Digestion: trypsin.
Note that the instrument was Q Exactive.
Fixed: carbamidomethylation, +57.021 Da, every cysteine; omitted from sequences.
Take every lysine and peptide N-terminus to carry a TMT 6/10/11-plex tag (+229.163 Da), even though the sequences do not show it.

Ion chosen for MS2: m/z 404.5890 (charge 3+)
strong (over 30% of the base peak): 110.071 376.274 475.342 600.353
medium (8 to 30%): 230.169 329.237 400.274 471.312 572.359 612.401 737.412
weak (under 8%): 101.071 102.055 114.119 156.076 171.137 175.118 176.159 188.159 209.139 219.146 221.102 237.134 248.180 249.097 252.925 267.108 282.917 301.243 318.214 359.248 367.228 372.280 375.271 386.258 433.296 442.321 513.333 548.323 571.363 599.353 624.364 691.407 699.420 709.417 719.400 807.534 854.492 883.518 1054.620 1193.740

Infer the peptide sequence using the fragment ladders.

The precursor appears at m/z 404.5890 with charge 3+; its neutral mass is 1210.745 Da.

Reading the y ions from the C-terminus, with water plus a proton (19.018) as the start:
y1 376.274: +357.256 = K(+229.16)
y2 475.342: +99.068 = V
y3 612.401: +137.059 = H
y ion 883.518: +271.117 = a gap (could be D + R, in either order)
Interval from the last y ion to the full peptide (MH+): 328.23 = V with the terminal +229.16

b ions read from the N-terminal end; the starting point is a proton (1.007):
b1 329.237: +328.230 = V with the terminal +229.16
b2 400.274: +71.037 = A
b3 471.312: +71.038 = A
b4 600.353: +129.041 = E
b5 737.412: +137.059 = H
Going from the last b ion to the whole peptide (MH+ minus water): 456.33 = a gap (could be K(+229.16) + V, in either order)

VAAEHVK is the matched peptide, and its calculated mass is 1210.744 Da.

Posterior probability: 99%
Annotation:
| m/z | ion |
|---|---|
| 110.071 | immonium H |
| 376.274 | y1 |
| 600.353 | b4 |
| 475.342 | y2 |
| 230.169 | whole tag |
| 471.312 | b3 |
| 737.412 | b5 |
| 400.274 | b2 |
| 612.401 | y3 |
| 329.237 | b1 |
| 572.359 | a4 |
| 102.055 | immonium E |
| 209.139 | int. HV-CO |
| 301.243 | a1 |
| 709.417 | a5 |
| 249.097 | int. EH-H2O |
| 237.134 | int. HV |
| 267.108 | int. EH |
| 719.400 | b5-H2O |
| 883.518 | y6 |
| 372.280 | a2 |
| 359.248 | y1-NH3 |